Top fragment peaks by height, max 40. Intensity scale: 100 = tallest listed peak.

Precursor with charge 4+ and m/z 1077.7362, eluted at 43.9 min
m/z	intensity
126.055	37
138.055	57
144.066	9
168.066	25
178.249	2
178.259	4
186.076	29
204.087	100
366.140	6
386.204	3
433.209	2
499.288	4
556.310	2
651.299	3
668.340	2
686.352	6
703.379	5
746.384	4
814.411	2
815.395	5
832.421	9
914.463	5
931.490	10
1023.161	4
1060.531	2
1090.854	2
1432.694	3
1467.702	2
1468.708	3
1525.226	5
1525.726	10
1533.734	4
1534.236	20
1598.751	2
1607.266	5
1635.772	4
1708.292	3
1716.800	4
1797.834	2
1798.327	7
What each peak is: no ion series assigned
Putative IDs: no peptide assigned
Precursor neutral mass: 4306.916 Da

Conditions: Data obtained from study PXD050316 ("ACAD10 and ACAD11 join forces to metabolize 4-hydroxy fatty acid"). Sampled organism(s): Homo sapiens. Proteins were digested with Glu-C. Instrument: Orbitrap Fusion Lumos (fragmentation by HCD).